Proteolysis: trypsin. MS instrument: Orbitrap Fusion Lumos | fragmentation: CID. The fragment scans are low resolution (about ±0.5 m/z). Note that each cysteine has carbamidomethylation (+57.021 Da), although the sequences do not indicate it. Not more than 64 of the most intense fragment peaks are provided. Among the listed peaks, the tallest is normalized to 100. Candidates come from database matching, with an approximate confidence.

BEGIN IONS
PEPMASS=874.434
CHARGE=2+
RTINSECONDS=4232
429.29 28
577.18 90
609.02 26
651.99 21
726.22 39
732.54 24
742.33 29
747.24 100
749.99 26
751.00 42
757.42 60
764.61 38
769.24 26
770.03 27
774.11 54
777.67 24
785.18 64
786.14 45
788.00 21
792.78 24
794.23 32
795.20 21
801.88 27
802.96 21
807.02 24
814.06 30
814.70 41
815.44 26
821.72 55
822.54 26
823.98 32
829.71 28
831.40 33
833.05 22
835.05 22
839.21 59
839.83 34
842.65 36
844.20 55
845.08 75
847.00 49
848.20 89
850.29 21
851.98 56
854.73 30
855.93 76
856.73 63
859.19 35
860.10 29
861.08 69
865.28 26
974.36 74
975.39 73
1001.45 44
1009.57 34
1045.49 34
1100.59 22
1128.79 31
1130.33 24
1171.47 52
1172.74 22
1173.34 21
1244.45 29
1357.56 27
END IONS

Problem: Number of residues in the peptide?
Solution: A total of 16 residues.

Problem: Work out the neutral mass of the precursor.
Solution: By the relation M = (m/z − 1.00728) × 2, M is 1746.853 Da.

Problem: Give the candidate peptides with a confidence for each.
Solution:
1) FVEQAQAGAVAVWEDK [high, 99%]

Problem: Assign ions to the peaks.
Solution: 577.18 y(4), 747.24 y(6), 831.40 b(8), 865.28 p-H2O++, 974.36 y(9), 1001.45 b(10), 1045.49 y(10), 1171.47 b(12), 1173.34 y(11), 1244.45 y(12), 1357.56 b(13)

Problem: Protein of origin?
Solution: Trichohyalin-plectin-homology domain-containing protein (PMACD_LOCUS1776, A0A821MKF4, Pieris macdunnoughi), residues 117 to 132.